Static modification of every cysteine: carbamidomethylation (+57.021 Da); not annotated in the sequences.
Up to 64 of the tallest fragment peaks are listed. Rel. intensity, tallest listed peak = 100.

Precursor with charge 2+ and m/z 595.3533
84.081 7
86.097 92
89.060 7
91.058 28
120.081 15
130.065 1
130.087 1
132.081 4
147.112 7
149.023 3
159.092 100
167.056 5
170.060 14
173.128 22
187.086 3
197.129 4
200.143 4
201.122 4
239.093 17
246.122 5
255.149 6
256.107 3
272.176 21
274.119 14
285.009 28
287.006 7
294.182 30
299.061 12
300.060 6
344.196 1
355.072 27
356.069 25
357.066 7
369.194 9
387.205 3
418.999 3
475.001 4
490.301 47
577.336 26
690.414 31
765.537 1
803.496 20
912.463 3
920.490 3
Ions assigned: {"84.081": "K-NH3 immonium", "86.097": "L/I immonium", "120.081": "F immonium", "130.087": "y1-NH3", "147.112": "y1", "159.092": "W immonium", "173.128": "a2", "197.129": "internal-PV", "201.122": "b2", "246.122": "internal-SW-CO", "256.107": "internal-SW-H2O", "274.119": "internal-SW", "294.182": "y2", "344.196": "internal-PVF", "369.194": "b3-H2O", "387.205": "b3", "490.301": "y4", "577.336": "y5", "690.414": "y6", "803.496": "y7"}
Sequence: ISWILSPVFK (99%)
Calculated monoisotopic mass: 1188.6907 Da | Error: +1.1 ppm | Matched intensity: 65% | Backbone bonds with an ion: 7 of 9 | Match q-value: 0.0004 | Observed mass: 1188.692 Da

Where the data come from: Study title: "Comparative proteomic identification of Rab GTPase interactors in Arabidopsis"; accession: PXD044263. Sample: Arabidopsis thaliana. Sample conditions: strain: Col-0; material: roots; treatment: naphthyl acetic acid; dose: 5 µM; time: 3 days after treatment (17 days growth); medium: 0.3x Murashige and Skoog, 1% sucrose, liquid; extract: anti-GFP co-immunoprecipitation of crosslinked microsomes. Proteins were proteolysed with trypsin. Instrument = Q Exactive.